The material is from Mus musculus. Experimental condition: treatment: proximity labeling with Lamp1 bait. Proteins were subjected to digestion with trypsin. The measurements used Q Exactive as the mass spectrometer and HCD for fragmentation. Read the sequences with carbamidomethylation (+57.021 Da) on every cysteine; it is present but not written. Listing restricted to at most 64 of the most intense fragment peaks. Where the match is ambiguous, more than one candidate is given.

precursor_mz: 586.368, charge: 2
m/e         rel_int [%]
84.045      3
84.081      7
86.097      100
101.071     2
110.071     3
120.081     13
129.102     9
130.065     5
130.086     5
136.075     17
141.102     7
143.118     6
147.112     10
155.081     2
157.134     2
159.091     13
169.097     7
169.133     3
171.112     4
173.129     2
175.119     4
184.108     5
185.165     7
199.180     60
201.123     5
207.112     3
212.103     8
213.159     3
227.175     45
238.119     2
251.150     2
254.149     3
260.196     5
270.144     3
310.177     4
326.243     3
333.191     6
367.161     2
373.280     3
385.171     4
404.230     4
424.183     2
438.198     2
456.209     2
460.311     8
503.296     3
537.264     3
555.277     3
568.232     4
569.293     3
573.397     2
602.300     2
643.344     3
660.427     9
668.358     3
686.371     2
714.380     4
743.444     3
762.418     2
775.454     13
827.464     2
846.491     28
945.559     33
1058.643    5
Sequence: ILVADSLSLLK
Match probability: 0.99
Mods: none
Cleavages seen: 10 of 10
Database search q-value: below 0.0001
Protein's organism: Mus musculus
Order not shown by the fragments: none
Fragment ions: K-NH3 immonium 84.081; L/I immonium 86.097; y1-H2O 129.102; y1-NH3 130.086; int VA-CO 143.118; y1 147.112; int VA 171.112; int SL-CO 173.129; int LV-CO 185.165; a2 199.180; int SL 201.123; int LV 213.159; b2 227.175; y2 260.196; b3 326.243; y3 373.280; y4 460.311; y5 573.397; y6 660.427; y7 775.454; y8 846.491; y9 945.559; y10 1058.643